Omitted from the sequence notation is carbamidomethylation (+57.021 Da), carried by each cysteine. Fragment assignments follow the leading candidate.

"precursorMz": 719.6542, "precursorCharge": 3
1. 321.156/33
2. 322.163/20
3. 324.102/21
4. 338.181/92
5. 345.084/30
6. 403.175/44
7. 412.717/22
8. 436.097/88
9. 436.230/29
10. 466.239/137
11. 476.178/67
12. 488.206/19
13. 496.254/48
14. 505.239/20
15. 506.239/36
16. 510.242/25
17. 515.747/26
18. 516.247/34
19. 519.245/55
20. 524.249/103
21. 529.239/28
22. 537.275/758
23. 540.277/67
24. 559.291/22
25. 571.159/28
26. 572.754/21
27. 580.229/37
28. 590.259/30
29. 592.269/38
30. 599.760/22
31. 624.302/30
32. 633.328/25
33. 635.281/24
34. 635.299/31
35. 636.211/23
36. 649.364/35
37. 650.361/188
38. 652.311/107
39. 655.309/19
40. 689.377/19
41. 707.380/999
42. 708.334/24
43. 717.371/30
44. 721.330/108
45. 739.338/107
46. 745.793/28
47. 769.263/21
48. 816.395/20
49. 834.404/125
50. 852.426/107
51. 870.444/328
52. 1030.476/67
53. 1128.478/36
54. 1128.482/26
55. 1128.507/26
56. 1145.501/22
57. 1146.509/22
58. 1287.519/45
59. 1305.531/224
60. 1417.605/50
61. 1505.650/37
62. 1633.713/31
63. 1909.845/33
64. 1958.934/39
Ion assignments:
321.156: y2-NH3
324.102: internal CY
338.181: y2
436.097: internal CDC
466.239: y3
476.178: internal SICD
496.254: a5
506.239: b5-H2O
515.747: y8++
524.249: b5
537.275: y4
633.328: y5-NH3
635.281: b6-NH3
650.361: y5
652.311: b6
707.380: y6
721.330: b7-H2O
739.338: b7
834.404: b8-H2O
852.426: b8
870.444: y7
1030.476: y8
1128.478: y9-NH3
1145.501: y9
1146.509: y9 isotope
1287.519: b11
1305.531: y10
1505.650: y12
1633.713: y13
Best candidate: FTAGFQSICDCYGIAQYR [99%]
Mass error: -2.2 ppm
Backbone bonds with an ion: 12 of 17
From protein: V-type proton ATPase subunit a, vacuolar isoform (VPH1, P32563)
Location: 386-403
Neutral mass: 2155.941 Da
Residues whose order the peaks leave open: F1-F5, Y17-R18

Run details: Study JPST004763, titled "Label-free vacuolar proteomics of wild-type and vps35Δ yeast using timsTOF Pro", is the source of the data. The biological source of the sample is Saccharomyces cerevisiae. Sample details: strain: BY4741; material: isolated vacuoles; genotype: vps35 deletion; time: stationary phase. The proteins were cleaved with trypsin. Tandem mass spectra were obtained on timsTOF Pro.